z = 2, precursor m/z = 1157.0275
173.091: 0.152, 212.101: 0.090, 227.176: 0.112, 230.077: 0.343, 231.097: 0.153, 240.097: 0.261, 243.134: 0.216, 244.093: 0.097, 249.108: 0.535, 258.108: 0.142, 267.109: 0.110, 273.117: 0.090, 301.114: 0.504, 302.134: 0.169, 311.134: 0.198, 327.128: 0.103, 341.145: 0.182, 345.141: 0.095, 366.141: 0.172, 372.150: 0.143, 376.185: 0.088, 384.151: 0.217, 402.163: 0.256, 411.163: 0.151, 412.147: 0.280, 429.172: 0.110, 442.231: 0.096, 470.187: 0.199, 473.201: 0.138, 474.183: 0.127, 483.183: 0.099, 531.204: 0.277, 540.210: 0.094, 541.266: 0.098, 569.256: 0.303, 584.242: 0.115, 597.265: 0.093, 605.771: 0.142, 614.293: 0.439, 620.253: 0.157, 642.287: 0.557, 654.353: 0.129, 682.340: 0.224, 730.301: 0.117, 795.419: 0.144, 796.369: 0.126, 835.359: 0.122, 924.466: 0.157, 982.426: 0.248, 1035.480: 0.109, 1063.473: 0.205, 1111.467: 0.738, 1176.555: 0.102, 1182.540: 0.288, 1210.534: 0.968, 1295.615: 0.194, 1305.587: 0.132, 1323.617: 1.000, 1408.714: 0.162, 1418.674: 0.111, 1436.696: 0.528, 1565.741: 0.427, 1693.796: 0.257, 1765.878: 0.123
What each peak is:
173.091: int. AT
212.101: int. PGG
227.176: int. LL
230.077: int. GGD
231.097: y2-H2O
240.097: int. EQ-H2O
243.134: int. LE
244.093: int. GGE
249.108: y2
258.108: int. EQ
267.109: int. EH
301.114: int. AGGD
302.134: y3-H2O
341.145: int. PGGE
345.141: int. GDAT
376.185: b3
442.231: int. LEQA
470.187: int. PGGEE
474.183: y5-H2O
531.204: y6-H2O
569.256: int. PGGEEV
605.771: b11(2+)
614.293: a5
620.253: y7
642.287: b5
730.301: y8-H2O
796.369: b7
982.426: b9
1111.467: b10
1182.540: a11
1210.534: b11
1295.615: a12
1323.617: b12
1408.714: a13
1436.696: b13
1565.741: b14
1693.796: b15
Peptide call: FLDEHPGGEEVLLEQAGGDATE
Reliability: near certain, 99%
Modifications: none
Formula: C99H149N25O39
Precursor mass error: -1.7 ppm
Cleavages seen: 11 of 21
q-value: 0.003
Observed mass: 2312.040 Da
Specificity: one end was not made by the enzyme
Residues whose order the peaks leave open: F1-D3, E4-H5, P6-G7, G8-E9, A16-A20, T21-E22

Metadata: Conditions of this sample: organism: Meandrina meandrites; material: coral nubbin (tissue with skeleton). The proteins had been digested by trypsin. Recorded on Orbitrap Fusion Lumos.